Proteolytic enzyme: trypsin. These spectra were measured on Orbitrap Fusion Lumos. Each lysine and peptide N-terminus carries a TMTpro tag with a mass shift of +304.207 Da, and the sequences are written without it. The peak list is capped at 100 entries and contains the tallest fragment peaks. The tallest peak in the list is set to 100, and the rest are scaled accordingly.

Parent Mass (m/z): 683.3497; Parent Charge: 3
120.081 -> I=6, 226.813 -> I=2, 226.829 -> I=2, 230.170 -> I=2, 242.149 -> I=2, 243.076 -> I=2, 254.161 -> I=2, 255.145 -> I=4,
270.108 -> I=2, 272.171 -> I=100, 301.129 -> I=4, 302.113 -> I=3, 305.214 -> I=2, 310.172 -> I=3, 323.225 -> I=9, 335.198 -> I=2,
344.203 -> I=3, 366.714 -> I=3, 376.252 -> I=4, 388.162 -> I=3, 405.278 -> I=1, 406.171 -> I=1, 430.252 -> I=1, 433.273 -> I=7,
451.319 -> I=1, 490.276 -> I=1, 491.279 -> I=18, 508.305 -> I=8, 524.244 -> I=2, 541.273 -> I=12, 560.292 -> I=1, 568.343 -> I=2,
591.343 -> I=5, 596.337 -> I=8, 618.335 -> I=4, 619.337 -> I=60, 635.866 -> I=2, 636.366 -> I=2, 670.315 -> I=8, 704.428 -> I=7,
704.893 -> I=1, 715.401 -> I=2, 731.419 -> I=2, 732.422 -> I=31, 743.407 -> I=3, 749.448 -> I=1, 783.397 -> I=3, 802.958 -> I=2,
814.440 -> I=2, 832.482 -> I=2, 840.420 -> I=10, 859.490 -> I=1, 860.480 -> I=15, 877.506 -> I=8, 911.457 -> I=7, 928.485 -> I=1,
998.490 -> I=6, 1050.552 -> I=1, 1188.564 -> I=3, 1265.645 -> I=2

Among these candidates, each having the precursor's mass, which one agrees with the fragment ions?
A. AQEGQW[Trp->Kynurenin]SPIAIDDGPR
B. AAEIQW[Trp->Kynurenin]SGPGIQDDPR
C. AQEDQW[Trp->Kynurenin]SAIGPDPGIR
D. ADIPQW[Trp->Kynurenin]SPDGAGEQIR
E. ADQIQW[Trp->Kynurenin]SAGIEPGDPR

Best fit: E

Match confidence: fairly confident, 90%
Assigned peaks: 242.149 (internal QI); 254.161 (y2-H2O); 255.145 (y2-NH3); 270.108 (internal PGD); 272.171 (y2); 305.214 (intact tag); 376.252 (b1); 388.162 (internal QW[Trp->Kynurenin]S-H2O); 406.171 (internal QW[Trp->Kynurenin]S); 491.279 (b2); 524.244 (y5-NH3); 541.273 (y5); 591.343 (a3); 619.337 (b3); 670.315 (y6); 704.428 (a4); 715.401 (b4-NH3); 732.422 (b4); 783.397 (y7); 832.482 (a5); 840.420 (y8); 860.480 (b5); 911.457 (y9); 998.490 (y10); 1050.552 (b6); 1188.564 (y11); 1265.645 (b9)